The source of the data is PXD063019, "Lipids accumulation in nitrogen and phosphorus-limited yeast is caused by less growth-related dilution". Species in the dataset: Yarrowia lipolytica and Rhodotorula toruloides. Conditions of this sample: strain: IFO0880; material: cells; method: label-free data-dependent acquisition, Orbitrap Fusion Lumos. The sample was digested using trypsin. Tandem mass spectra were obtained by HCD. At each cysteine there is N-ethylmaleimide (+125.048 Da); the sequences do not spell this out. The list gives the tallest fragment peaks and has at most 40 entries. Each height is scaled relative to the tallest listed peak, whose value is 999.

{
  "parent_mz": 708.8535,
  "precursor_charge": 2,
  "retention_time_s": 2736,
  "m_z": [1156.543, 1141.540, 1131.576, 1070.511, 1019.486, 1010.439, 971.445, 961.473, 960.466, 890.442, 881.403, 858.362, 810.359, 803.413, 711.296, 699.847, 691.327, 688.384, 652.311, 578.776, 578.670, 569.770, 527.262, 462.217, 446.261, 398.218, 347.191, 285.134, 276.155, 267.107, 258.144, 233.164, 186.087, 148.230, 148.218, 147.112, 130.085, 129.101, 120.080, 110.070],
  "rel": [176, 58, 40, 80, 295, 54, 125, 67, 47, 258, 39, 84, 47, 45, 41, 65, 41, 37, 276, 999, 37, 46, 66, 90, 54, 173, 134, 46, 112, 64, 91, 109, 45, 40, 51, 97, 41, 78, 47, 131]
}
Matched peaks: y1 (147.112), y2 (276.155), y3 (347.191), y4 (446.261), y6 (688.384), y7 (803.413), y8 (890.442), y9 (1019.486), y10 (1156.543), y10++ (578.776), y11++ (652.311), b3 (398.218), b4 (527.262), b7 (858.362), b8 (971.445), b9 (1070.511), b10 (1141.540), y1-H2O (129.101), y1-NH3 (130.085), y2-H2O (258.144), y10-H2O++ (569.770), a2 (233.164), parent-H2O++ (699.847), int(HE) (267.107), int(FH) (285.134), imm(H) (110.070), imm(F) (120.080)
Proposed sequence: IFHESDELVAEK (prob. 0.99)
PTMs: none
Intensity explained: 86%
Backbone bonds with an ion: 11 of 11
Observed mass: 1415.692 Da
Termini: one end was not made by the enzyme
Order not fixed by the main ion series: none